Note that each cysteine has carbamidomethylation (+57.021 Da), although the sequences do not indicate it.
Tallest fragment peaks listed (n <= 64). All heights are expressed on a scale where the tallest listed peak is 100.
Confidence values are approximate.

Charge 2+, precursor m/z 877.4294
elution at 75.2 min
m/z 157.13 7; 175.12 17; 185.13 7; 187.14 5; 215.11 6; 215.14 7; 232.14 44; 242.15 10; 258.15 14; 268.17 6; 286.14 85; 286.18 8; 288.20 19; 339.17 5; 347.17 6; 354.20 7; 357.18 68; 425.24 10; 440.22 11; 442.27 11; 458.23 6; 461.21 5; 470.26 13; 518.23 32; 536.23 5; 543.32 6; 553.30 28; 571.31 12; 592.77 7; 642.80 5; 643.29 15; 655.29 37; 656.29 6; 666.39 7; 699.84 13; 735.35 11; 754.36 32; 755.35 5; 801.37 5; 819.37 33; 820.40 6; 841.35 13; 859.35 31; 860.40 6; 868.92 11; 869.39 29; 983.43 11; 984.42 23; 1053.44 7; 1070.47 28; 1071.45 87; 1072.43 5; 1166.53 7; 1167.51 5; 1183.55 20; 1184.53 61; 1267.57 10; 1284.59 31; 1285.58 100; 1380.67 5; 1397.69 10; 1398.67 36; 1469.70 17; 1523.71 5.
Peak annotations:
286.14 → b3
357.18 → b4
232.14 → y2
655.29 → y6
754.36 → y7
518.23 → y5
1284.59 → y12
869.39 → y8
1070.47 → y10
553.30 → b6-H2O
1183.55 → y11
175.12 → y1
258.15 → a3
470.26 → b5
571.31 → b6
442.27 → a5
868.92 → prec-NH3++
983.43 → y9
1267.57 → y12-NH3
242.15 → GLA internal
1397.69 → y13
286.18 → ALT internal
1053.44 → y10-NH3
666.39 → b7-H2O
215.14 → LT internal
185.13 → LA internal
1166.53 → y11-NH3
157.13 → LA-CO internal
347.17 → y3
268.17 → ALT-H2O internal
215.11 → y2-NH3
543.32 → a6
642.80 → y12++
461.21 → y4
187.14 → LT-CO internal
1380.67 → y13-NH3
339.17 → b4-H2O
Putative IDs:
* DGLALTLSNDVHGNDGR (confidence 99%)
Mods: none; Calculated mass: 1752.8391 Da; Error: +2.9 ppm; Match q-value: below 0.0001

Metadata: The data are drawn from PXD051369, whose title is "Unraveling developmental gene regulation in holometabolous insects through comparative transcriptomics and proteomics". The sample was obtained from Bombyx mori. Recorded for this sample: material: whole animal; time: pupa, day 3 post-pupation; stage: pupa. Protease used: trypsin. Measured on Orbitrap Exploris 480 (HCD).